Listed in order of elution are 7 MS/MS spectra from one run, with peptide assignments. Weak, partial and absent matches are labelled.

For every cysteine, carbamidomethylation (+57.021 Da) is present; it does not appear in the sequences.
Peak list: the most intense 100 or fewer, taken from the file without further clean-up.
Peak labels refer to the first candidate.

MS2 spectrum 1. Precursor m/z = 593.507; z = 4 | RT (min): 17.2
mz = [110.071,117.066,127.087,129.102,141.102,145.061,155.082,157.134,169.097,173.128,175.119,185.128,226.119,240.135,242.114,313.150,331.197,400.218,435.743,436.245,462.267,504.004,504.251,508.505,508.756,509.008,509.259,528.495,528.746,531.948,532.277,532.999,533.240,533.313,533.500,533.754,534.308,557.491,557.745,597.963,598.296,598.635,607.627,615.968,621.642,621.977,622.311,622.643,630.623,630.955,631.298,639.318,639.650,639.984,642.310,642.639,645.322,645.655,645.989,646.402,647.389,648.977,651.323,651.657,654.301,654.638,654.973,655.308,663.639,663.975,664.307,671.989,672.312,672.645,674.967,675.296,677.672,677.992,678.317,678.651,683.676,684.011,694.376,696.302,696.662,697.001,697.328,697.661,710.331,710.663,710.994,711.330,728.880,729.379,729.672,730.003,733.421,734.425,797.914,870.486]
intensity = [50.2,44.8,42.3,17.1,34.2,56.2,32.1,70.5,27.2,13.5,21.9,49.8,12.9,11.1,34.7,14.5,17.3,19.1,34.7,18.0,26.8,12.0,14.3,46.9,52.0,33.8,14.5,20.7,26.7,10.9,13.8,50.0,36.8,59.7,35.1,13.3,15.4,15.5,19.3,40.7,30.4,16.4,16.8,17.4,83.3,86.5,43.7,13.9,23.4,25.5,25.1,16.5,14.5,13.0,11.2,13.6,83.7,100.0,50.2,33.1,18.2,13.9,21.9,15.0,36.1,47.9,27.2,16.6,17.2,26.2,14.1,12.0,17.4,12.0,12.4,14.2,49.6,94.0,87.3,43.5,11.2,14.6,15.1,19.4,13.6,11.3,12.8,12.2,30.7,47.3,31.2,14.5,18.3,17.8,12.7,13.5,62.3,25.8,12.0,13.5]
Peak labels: 175.119 -> y1 +R | 462.267 -> y4 +SSL | 733.421 -> y7 +SLA | 870.486 -> y8 +H | 435.743 -> y8(2+) | 694.376 -> y12(2+) | 557.491 -> y19(4+) | 145.061 -> b2 +SG | 242.114 -> b3 +P | 313.150 -> b4 +A | 728.880 -> y13-98(2+) | 117.066 -> a2 | 226.119 -> int. GPA | 240.135 -> int. PAA | 110.071 -> imm. H | 436.245 -> y8(2+) isotope | 557.745 -> y19(4+) isotope | 729.379 -> y13-98(2+) isotope | 734.425 -> y7 isotope
Rank 1: SGPAAS[Phospho]EHS[Phospho]HRSHHSLASSLR - moderate, 75% / SGPAAS[Phospho]EHSHRS[Phospho]HHSLASSLR - very weak, 20%

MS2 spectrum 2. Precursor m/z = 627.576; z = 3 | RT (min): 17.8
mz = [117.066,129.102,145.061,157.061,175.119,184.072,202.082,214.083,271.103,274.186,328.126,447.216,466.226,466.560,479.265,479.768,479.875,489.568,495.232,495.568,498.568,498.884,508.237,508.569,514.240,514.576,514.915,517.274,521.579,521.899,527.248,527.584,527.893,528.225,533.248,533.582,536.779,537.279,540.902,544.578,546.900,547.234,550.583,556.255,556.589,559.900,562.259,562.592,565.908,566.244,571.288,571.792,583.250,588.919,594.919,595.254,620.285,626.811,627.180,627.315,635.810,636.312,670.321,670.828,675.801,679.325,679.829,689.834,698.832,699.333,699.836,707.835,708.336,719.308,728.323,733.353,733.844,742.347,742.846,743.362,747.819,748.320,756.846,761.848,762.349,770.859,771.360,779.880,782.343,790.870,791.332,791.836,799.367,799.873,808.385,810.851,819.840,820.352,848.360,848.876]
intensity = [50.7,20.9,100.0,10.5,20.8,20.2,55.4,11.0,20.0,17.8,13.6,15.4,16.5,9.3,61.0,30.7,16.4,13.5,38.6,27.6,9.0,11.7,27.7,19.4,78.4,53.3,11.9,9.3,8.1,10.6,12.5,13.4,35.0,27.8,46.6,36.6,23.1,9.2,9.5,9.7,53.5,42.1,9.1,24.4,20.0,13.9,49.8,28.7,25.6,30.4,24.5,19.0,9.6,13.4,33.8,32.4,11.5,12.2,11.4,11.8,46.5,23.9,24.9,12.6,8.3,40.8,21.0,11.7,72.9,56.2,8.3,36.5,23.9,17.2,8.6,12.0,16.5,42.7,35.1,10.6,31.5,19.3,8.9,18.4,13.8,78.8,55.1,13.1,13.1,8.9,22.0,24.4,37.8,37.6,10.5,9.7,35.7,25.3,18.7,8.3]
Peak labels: 175.119 -> y1 +R | 479.265 -> y8(2+) | 536.779 -> y9(2+) +D | 145.061 -> b2 +SG | 202.082 -> b3 +G | 571.288 -> y10-98(2+) | 635.810 -> y11-98(2+) | 679.325 -> y12-98(2+) | 719.308 -> y12-18(2+) | 707.835 -> y13-98(2+) | 747.819 -> y13-18(2+) | 791.332 -> y14-98(2+) | 819.840 -> y15-98(2+) | 848.360 -> y16-98(2+) | 184.072 -> b3-18 | 271.103 -> b4-98 | 328.126 -> b5-98 | 117.066 -> a2 | 594.919 -> parent-98(3+) | 479.768 -> y8(2+) isotope | 537.279 -> y9(2+) isotope | 571.792 -> y10-98(2+) isotope | 595.254 -> parent-98(3+) isotope | 636.312 -> y11-98(2+) isotope | 679.829 -> y12-98(2+) isotope | 708.336 -> y13-98(2+) isotope | 748.320 -> y13-18(2+) isotope | 791.836 -> y14-98(2+) isotope
Rank 1: SGGS[Phospho]GSES[Phospho]DHTTRSSLR - weak, 60% / SGGSGS[Phospho]ES[Phospho]DHTTRSSLR - very weak, 35%

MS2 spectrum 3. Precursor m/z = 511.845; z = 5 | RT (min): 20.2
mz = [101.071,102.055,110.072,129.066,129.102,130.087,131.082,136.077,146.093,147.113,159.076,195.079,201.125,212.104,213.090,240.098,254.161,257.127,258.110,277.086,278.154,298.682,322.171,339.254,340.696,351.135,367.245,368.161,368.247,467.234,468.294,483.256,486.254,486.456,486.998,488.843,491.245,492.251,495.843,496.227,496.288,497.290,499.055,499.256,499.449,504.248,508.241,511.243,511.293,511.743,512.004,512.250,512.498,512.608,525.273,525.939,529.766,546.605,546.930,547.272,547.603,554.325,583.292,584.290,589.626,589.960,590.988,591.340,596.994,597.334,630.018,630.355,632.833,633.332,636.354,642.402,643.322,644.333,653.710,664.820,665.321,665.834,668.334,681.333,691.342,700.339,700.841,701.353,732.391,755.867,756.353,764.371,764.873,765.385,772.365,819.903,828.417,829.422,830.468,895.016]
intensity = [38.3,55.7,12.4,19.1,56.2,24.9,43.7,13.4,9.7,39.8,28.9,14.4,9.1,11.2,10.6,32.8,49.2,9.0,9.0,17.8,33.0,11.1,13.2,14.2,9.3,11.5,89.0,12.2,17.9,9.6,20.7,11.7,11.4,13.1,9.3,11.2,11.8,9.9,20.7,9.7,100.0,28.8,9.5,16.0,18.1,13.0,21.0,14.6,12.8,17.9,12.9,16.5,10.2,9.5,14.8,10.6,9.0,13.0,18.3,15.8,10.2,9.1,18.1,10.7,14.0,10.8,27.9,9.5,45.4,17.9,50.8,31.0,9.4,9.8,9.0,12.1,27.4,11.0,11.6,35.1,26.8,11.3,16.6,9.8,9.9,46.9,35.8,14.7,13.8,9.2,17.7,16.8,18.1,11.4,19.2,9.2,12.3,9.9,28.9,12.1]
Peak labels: 147.113 -> y1 +K | 278.154 -> y2 +M | 508.241 -> y4 +TE | 583.292 -> y9(2+) | 664.820 -> y10(2+) +Y | 700.339 -> y11(2+) +A | 467.234 -> y11(3+) | 764.371 -> y12(2+) +Q | 254.161 -> b2 +RP | 367.245 -> b3 +L | 496.288 -> b4 +E | 643.322 -> b5 +M[Oxidation] | 322.171 -> b5(2+) | 772.365 -> b6 +E | 129.102 -> y1-18 | 130.087 -> y1-17 | 496.227 -> y8-18(2+) | 691.342 -> y11-18(2+) | 755.867 -> y12-17(2+) | 764.873 -> b12-18(2+) | 339.254 -> a3 | 468.294 -> a4 | 101.071 -> imm. Q | 102.055 -> imm. E | 136.077 -> imm. Y | 368.247 -> b3 isotope | 497.290 -> b4 isotope | 665.321 -> y10(2+) isotope | 700.841 -> y11(2+) isotope
Rank 1: RPLEM[Oxidation]EQQQAYRPEM[Oxidation]KTEMK - very strong, 98%
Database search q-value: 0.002

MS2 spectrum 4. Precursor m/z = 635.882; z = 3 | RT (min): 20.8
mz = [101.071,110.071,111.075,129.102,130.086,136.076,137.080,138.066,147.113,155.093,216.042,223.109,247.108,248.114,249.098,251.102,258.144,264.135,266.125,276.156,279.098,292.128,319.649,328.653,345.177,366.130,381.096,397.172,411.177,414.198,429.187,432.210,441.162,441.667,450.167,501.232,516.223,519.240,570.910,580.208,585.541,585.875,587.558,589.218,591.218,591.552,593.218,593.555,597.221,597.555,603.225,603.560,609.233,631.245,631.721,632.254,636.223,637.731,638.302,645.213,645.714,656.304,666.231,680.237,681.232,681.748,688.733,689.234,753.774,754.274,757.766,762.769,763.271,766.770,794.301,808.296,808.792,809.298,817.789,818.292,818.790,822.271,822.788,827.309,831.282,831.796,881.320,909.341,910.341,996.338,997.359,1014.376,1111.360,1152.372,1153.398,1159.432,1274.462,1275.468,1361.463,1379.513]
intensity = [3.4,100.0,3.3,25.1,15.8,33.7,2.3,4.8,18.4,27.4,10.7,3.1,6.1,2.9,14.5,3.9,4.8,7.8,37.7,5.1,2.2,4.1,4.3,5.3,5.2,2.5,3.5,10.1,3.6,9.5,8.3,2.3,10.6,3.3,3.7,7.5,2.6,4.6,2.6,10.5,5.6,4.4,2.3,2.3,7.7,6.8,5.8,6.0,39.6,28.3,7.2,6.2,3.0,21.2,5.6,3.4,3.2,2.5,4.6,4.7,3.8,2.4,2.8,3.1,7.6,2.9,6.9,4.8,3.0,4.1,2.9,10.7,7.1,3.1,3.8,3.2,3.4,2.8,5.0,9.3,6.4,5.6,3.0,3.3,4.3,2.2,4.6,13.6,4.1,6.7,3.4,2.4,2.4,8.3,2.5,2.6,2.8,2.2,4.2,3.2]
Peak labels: 147.113 -> y1 +K | 276.156 -> y2 +E | 754.274 -> y6 | 266.125 -> b2 +HQ | 429.187 -> b3 +Y | 516.223 -> b4 +S | 631.245 -> b5 +D | 794.301 -> b6 +Y | 909.341 -> b7 +D | 1152.372 -> b8 +Y[Phospho] | 645.213 -> b9(2+) +H | 688.733 -> b10(2+) +S | 129.102 -> y1-18 | 130.086 -> y1-17 | 258.144 -> y2-18 | 345.177 -> y3-98 | 432.210 -> y4-98 | 519.240 -> y5-98 | 656.304 -> y6-98 | 328.653 -> y6-98(2+) | 450.167 -> y7-98(2+) | 1014.376 -> y8-98 | 589.218 -> y9-98(2+) | 249.098 -> b2-17 | 411.177 -> b3-18 | 766.770 -> b12-98(2+) | 831.282 -> b13-98(2+) | 603.225 -> parent-98(3+) | 223.109 -> int. YS-28 | 251.102 -> int. YS | 264.135 -> int. QY-28 | 279.098 -> int. DY | 292.128 -> int. QY | 366.130 -> int. YSD | 381.096 -> int. Y[Phospho]H | 101.071 -> imm. Q | 110.071 -> imm. H | 136.076 -> imm. Y | 216.042 -> imm. Y(ph) | 111.075 -> imm. H isotope | 137.080 -> imm. Y isotope | 603.560 -> parent-98(3+) isotope | 632.254 -> b5 isotope | 645.714 -> b9(2+) isotope | 689.234 -> b10(2+) isotope | 910.341 -> b7 isotope
Rank 1: HQYSDYDY[Phospho]HSSS[Phospho]EK - weak, 60% / HQYSDYDY[Phospho]HSS[Phospho]SEK - very weak, 35%

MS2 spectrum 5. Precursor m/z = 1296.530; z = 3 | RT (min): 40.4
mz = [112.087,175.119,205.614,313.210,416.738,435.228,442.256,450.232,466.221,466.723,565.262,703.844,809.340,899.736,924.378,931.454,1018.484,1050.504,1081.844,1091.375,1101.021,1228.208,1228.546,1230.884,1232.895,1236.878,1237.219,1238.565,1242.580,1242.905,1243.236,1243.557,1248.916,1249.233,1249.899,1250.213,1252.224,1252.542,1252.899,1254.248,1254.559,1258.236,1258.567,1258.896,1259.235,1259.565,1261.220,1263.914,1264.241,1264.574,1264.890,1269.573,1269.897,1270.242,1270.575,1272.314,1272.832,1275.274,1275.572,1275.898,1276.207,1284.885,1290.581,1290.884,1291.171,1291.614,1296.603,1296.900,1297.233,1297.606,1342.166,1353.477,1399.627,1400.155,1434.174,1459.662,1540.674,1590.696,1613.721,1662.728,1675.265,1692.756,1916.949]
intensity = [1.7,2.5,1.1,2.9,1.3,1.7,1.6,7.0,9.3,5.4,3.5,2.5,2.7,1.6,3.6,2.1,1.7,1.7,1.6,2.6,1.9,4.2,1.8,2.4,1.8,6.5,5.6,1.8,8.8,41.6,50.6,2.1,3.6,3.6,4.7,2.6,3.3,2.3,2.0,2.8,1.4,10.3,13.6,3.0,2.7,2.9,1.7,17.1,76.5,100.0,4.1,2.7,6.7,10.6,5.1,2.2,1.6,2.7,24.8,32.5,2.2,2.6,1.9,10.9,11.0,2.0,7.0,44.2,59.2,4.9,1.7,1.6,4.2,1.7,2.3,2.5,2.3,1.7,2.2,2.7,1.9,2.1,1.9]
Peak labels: 175.119 -> y1 +R | 450.232 -> y4 +STS | 565.262 -> y5 +D | 809.340 -> y7 +ED | 924.378 -> y8 +D | 1091.375 -> y9 +S[Phospho] | 1353.477 -> y11 +FD | 313.210 -> b2 +RR | 442.256 -> b3 +E | 931.454 -> b8 | 466.221 -> b8(2+) | 1018.484 -> b9 +S | 703.844 -> b13(2+) | 1275.572 -> b12-18 | 1290.884 -> parent-17(3+) | 112.087 -> imm. R-17 | 466.723 -> b8(2+) isotope
Rank 1: RREPGGYDSSSTLM[Oxidation]SSELETTSFFDS[Phospho]DEDDSTSR - moderate, 80%

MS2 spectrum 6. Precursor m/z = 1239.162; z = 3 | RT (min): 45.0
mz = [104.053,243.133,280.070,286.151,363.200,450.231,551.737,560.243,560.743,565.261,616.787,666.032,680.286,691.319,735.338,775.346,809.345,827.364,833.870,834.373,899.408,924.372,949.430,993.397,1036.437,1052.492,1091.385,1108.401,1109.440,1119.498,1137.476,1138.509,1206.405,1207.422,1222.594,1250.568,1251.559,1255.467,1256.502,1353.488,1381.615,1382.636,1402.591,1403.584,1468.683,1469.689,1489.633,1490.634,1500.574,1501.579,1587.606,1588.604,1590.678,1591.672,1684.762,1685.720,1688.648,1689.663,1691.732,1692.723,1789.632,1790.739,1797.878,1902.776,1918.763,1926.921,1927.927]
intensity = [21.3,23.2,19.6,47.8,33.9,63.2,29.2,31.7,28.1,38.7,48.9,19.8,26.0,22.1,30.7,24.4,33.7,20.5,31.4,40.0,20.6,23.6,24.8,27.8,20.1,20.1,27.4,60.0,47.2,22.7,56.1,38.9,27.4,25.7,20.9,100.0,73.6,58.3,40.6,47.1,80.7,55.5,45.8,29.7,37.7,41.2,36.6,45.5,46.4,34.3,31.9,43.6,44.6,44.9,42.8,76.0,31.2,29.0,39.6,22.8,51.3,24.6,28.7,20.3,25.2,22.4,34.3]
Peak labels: 363.200 -> y3 +TSR | 450.231 -> y4 +S | 565.261 -> y5 +D | 680.286 -> y6 +D | 809.345 -> y7 +E | 924.372 -> y8 +D | 1206.405 -> y10 +DS[Phospho] | 1789.632 -> y15 | 286.151 -> b2 +RE | 775.346 -> b7 | 1036.437 -> b10 +SSS | 1137.476 -> b11 +T | 1250.568 -> b12 +L | 1381.615 -> b13 +M | 691.319 -> b13(2+) | 899.408 -> b17(2+) | 993.397 -> y9-98 | 1108.401 -> y10-98 | 1255.467 -> y11-98 | 560.243 -> b11-18(2+) | 616.787 -> b12-18(2+) | 833.870 -> b16-18(2+) | 104.053 -> imm. M | 560.743 -> b11-18(2+) isotope | 834.373 -> b16-18(2+) isotope
Rank 1: REPGGYDSSSTLMSSELETTSFFDS[Phospho]DEDDSTSR - strong, 90%

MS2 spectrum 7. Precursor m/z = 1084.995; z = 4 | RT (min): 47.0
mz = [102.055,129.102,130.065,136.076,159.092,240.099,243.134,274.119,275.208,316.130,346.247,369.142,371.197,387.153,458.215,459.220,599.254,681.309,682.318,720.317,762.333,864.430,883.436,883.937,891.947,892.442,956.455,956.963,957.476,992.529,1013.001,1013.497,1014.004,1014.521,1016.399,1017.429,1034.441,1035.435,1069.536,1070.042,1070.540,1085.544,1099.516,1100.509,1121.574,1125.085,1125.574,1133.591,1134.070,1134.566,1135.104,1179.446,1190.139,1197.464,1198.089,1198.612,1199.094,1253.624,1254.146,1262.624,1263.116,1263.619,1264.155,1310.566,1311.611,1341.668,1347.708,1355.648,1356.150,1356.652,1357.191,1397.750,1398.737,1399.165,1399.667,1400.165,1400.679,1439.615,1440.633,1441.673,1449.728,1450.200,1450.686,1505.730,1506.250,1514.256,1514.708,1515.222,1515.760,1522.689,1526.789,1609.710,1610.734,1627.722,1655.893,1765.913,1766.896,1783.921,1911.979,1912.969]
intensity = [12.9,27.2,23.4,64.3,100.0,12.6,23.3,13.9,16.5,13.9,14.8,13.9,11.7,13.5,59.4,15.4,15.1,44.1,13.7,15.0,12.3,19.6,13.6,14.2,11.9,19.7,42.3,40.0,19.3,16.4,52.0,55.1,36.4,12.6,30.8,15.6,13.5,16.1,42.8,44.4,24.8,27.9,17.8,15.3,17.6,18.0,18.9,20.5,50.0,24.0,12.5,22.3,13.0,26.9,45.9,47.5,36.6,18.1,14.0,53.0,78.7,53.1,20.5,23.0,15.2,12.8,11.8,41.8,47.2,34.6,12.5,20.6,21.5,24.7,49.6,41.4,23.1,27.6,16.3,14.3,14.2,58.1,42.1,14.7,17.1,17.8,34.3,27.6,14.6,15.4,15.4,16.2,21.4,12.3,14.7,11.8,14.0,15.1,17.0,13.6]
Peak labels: 275.208 -> y2 +KK | 346.247 -> y3 +A | 864.430 -> y7 | 992.529 -> y8 +K | 1121.574 -> y9 +E | 891.947 -> y14(2+) | 956.455 -> y15(2+) +E | 1013.001 -> y16(2+) +L | 1069.536 -> y17(2+) +L | 1133.591 -> y18(2+) +Q | 1198.089 -> y19(2+) +E | 1262.624 -> y20(2+) +E | 1355.648 -> y21(2+) +W | 1399.165 -> y22(2+) +S | 458.215 -> b3 +DWR | 1197.464 -> b10 | 599.254 -> b10(2+) | 1310.566 -> b11 +L | 1439.615 -> b12 +E | 720.317 -> b12(2+) | 129.102 -> y1-18 | 883.436 -> y14-17(2+) | 1253.624 -> y20-18(2+) | 1505.730 -> y24-17(2+) | 681.309 -> b6-98 | 1016.399 -> b9-18 | 1099.516 -> b10-98 | 1179.446 -> b10-18 | 274.119 -> a2 | 243.134 -> int. LE | 316.130 -> int. WE | 369.142 -> int. EEQ-18 | 371.197 -> int. EQL | 387.153 -> int. EEQ | 102.055 -> imm. E | 136.076 -> imm. Y | 159.092 -> imm. W | 459.220 -> b3 isotope | 682.318 -> b6-98 isotope | 883.937 -> y14-17(2+) isotope | 892.442 -> y14(2+) isotope | 956.963 -> y15(2+) isotope | 1013.497 -> y16(2+) isotope | 1014.004 -> y16(2+) 2nd isotope | 1070.042 -> y17(2+) isotope | 1070.540 -> y17(2+) 2nd isotope | 1263.116 -> y20(2+) isotope | 1263.619 -> y20(2+) 2nd isotope | 1356.150 -> y21(2+) isotope | 1356.652 -> y21(2+) 2nd isotope | 1399.667 -> y22(2+) isotope | 1400.165 -> y22(2+) 2nd isotope | 1400.679 -> y22(2+) 3rd isotope
Rank 1: DWRPGS[Phospho]PGTYLETSWEEQLLEQQEYLEKEMEEAKK - strong, 95%
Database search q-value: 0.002

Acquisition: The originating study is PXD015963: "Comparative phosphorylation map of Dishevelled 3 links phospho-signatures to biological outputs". Taxonomy: Homo sapiens. The study maps phosphorylation of human DVL3 induced by eight kinases (CK1ε, NEK2, PLK1, CK2α, RIPK4, PKCδ, TTBK2, Aurora A) to link phospho-signatures to function. FLAG-DVL3 was overexpressed in HEK293T cells alone (two controls per experiment) or with one kinase in three independent experiments. Immunoprecipitated DVL3 was analysed both unenriched (site occupancy) and after TiO2 phosphopeptide enrichment. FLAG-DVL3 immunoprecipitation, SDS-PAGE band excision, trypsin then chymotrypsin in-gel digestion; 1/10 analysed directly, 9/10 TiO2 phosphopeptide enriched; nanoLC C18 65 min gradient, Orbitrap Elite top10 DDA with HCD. Experimental condition: strain: HEK293T; material: cells, anti-FLAG immunoprecipitate (DVL3 gel band); genotype: FLAG-DVL3 overexpression; treatment: control (empty vector pcDNA3); extract: TiO2 phosphopeptide enrichment. Peptides were produced with trypsin as the protease. Fragment spectra were generated by HCD and measured on LTQ Orbitrap Elite.